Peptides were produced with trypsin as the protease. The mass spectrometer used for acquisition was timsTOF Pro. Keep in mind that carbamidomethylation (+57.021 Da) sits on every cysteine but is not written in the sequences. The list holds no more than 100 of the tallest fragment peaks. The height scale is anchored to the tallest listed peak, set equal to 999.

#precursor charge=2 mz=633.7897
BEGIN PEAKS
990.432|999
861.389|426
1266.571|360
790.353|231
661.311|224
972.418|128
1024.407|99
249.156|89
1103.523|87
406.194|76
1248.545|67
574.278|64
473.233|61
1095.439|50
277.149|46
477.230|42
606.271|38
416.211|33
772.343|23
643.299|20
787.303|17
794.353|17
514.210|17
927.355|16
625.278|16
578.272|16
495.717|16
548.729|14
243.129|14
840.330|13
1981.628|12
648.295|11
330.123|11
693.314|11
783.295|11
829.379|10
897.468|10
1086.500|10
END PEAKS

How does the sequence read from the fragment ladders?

From precursor m/z 633.7897 and charge 2+, the neutral mass comes to 1265.565 Da.

Reading from the C-terminal end, the y series starts at water plus a proton (19.018):
y(n) 416.211: +397.193 = an unresolved gap
y(n) 473.233: +57.022 = G
y(n) 574.278: +101.045 = T
y(n) 661.311: +87.033 = S
y(n) 790.353: +129.042 = E
y(n) 861.389: +71.036 = A
y(n) 990.432: +129.043 = E
y(n) 1103.523: +113.091 = L/I
MH+ minus the last y ion: 163.05 = Y

b series read N-terminus first; origin at a proton (1.007):
b2 277.149: +276.142 = a mass that would fit L/I + Y
b3 406.194: +129.045 = E
b4 477.230: +71.036 = A
b5 606.271: +129.041 = E
b7 794.353: +188.082 = a mass that would fit S + T

Partial sequence: YLEAESTG<397.193>. Mass does not tell L from I, so L stands for either.

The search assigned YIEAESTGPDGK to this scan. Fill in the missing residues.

PDGK weighs 397.196, for the gap of 397.193.
The whole peptide comes to 1265.578 Da, against 1265.565 measured.

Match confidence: firm
Peaks accounted for:
249.156  a2
277.149  b2
406.194  b3
416.211  y4
473.233  y5
477.230  b4
495.717  y10++
574.278  y6
606.271  b5
625.278  prec-NH3++
643.299  y7-H2O
661.311  y7
772.343  y8-H2O
790.353  y8
794.353  b7
861.389  y9
972.418  y10-H2O
990.432  y10
1086.500  y11-NH3
1103.523  y11
1266.571  prec